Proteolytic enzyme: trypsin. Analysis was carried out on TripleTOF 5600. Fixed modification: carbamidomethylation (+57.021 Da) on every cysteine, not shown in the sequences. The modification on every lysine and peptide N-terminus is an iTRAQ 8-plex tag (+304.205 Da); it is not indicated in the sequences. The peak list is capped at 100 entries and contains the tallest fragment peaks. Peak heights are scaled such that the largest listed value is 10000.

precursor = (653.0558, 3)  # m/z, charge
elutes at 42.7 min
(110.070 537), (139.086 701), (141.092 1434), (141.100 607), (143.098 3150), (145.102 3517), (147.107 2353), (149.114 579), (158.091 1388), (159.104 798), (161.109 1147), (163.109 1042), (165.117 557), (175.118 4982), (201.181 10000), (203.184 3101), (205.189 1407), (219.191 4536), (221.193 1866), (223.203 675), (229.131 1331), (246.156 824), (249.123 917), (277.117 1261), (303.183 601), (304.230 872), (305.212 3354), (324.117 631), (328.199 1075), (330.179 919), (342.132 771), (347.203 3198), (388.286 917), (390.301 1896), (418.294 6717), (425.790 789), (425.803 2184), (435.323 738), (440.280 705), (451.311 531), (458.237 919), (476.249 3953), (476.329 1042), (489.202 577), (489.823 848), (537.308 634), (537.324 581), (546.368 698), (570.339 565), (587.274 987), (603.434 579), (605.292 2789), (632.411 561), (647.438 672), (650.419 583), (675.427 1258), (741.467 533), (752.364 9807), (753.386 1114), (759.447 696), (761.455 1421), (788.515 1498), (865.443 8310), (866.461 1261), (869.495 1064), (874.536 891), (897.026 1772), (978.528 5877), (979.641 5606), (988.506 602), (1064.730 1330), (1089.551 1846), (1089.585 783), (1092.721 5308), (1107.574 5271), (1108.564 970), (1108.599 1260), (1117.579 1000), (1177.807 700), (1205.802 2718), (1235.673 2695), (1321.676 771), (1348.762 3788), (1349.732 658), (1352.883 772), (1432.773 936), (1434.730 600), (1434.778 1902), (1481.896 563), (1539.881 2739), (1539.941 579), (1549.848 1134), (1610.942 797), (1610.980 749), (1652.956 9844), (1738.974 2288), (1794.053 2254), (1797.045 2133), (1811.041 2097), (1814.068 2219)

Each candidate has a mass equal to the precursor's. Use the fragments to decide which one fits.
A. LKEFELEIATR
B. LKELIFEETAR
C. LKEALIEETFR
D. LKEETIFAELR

The answer is B.

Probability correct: 99%
Fragment assignments:
  158.09 y1-NH3
  175.12 y1
  229.13 y2-NH3
  246.16 y2
  249.12 int(FE-CO)
  277.12 int(FE)
  305.21 tag ion
  330.18 y3-NH3
  347.20 y3
  390.30 a1
  418.29 b1
  425.80 b2++
  458.24 y4-H2O
  476.25 y4
  587.27 y5-H2O
  605.29 y5
  741.47 b7++
  752.36 y6
  788.52 int(KELI)
  865.44 y7
  978.53 y8
  979.64 b3
  1064.73 a4
  1089.55 y9-H2O
  1092.72 b4
  1107.57 y9
  1177.81 a5
  1205.80 b5
  1352.88 b6
  1481.90 b7
  1539.88 y10
  1610.98 b8